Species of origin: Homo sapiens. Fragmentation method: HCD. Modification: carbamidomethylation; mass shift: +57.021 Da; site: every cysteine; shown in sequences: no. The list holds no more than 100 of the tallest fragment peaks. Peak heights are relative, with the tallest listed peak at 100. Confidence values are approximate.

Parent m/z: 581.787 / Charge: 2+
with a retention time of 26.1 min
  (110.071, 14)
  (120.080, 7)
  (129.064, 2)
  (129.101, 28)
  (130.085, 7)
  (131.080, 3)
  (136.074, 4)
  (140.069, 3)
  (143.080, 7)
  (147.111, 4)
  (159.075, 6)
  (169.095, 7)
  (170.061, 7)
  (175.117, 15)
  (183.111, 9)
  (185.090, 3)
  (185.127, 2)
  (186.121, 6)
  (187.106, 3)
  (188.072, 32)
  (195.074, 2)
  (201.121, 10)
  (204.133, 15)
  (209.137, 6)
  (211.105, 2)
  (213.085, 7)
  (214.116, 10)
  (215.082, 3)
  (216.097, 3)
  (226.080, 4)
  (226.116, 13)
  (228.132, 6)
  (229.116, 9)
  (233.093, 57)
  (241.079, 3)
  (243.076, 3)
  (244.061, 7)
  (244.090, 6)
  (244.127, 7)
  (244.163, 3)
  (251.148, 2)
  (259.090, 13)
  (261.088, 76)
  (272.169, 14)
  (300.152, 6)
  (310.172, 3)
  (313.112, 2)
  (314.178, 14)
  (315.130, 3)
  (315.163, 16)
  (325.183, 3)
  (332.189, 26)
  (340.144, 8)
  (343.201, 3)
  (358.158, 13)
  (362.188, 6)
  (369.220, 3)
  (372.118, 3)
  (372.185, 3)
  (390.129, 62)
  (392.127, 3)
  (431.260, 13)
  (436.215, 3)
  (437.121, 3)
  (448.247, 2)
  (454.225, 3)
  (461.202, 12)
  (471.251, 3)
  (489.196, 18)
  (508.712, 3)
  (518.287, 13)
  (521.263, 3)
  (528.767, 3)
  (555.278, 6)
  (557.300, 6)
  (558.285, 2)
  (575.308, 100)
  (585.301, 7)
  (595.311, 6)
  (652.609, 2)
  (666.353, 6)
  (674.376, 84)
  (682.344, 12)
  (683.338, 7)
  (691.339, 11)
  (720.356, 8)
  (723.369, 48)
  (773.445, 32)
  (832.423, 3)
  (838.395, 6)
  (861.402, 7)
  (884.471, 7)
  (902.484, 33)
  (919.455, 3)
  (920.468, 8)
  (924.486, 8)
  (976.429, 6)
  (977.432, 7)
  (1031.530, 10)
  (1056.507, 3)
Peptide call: MEEVVGSVQGK [near certain, 99%]
Elemental formula: C48H83N13O18S
Matched intensity: 65%
Cleavages seen: 10 of 10
From protein: Tetratricopeptide repeat protein 5 (TTC5, Q8N0Z6)
Measured neutral mass: 1161.559 Da
Assigned peaks: 147.111 [y1]; 204.133 [y2]; 332.189 [y3]; 431.260 [y4]; 518.287 [y5]; 575.308 [y6]; 674.376 [y7]; 773.445 [y8]; 902.484 [y9]; 1031.530 [y10]; 261.088 [b2]; 390.129 [b3]; 489.196 [b4]; 129.101 [y1-18]; 130.085 [y1-17]; 186.121 [y2-18]; 187.106 [y2-17]; 314.178 [y3-18]; 315.163 [y3-17]; 557.300 [y6-18]; 558.285 [y6-17]; 884.471 [y9-18]; 243.076 [b2-18]; 372.118 [b3-18]; 233.093 [a2]; 461.202 [a4]; 201.121 [internal EV-28]; 211.105 [internal EV-18]; 226.116 [internal VGS-18]; 228.132 [internal VQ]; 229.116 [internal EV]; 241.079 [internal EE-18]; 244.127 [internal VGS]; 259.090 [internal EE]; 340.144 [internal EEV-18]; 358.158 [internal EEV]; 372.185 [internal GSVQ]